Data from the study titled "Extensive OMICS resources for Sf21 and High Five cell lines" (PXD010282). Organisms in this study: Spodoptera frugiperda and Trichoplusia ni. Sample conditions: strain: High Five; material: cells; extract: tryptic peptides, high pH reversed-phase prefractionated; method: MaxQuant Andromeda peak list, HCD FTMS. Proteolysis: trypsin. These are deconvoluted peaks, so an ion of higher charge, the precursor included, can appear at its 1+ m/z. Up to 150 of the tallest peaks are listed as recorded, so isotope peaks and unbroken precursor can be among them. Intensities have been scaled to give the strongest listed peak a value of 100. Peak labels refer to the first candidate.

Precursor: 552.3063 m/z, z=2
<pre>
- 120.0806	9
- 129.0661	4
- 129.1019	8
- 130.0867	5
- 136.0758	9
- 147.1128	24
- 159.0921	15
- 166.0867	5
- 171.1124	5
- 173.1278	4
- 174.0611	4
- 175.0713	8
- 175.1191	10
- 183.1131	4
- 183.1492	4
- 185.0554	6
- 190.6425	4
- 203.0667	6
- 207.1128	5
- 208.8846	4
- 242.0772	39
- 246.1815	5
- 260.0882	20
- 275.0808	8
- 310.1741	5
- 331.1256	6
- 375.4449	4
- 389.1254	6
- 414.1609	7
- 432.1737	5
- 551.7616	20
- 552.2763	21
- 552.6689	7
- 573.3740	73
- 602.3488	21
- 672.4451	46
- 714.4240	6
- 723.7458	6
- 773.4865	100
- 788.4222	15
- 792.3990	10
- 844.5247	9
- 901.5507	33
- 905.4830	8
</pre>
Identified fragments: 129.0661 [int(GA)]; 175.0713 [a2]; 175.1191 [y1]; 185.0554 [b2-H2O]; 203.0667 [b2]; 242.0772 [b3-H2O]; 260.0882 [b3]; 331.1256 [b4]; 414.1609 [b5-H2O]; 432.1737 [b5]; 573.3740 [y5]; 672.4451 [y6]; 773.4865 [y7]; 844.5247 [y8]; 901.5507 [y9]
Leading candidate: DSGATVSLVVR - very strong, 99%
PTMs: none
Elemental formula: C46H82N14O17
Theoretical neutral mass: 1102.5982 Da
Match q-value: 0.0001
Order not shown by the fragments: D1-S2, S7-V10